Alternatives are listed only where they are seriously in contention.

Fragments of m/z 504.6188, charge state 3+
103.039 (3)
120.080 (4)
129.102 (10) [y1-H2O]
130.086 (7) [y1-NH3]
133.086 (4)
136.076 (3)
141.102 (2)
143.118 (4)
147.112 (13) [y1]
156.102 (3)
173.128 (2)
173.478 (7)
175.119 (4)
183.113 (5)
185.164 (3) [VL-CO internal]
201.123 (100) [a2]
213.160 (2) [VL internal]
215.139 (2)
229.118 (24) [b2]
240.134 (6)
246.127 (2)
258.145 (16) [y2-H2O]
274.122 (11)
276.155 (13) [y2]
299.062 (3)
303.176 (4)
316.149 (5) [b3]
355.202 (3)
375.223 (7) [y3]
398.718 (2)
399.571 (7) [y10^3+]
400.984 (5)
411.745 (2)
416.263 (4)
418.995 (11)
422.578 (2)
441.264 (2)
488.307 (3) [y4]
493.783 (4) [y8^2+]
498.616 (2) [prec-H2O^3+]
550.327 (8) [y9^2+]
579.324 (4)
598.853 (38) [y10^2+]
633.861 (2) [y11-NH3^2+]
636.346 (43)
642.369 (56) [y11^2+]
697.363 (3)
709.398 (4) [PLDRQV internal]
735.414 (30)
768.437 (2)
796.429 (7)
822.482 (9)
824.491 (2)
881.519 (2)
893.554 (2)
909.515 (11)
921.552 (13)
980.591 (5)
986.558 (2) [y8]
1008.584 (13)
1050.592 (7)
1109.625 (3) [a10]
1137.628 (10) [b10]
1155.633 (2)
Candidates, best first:
  DLSPLDRQVLVEK | 99%
Chemical formula: C66H114N18O22
Matched intensity: 57%
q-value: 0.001
Taxon: Alicyclobacillus acidoterrestris
Order not shown by the fragments: D1-L2, D6-V9

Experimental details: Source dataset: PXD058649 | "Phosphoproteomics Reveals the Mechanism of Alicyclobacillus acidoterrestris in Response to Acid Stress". The sample was sourced from Alicyclobacillus acidoterrestris. Sample details: material: cells; medium: AAM medium. Digested with trypsin. Acquired on Q Exactive HF with HCD.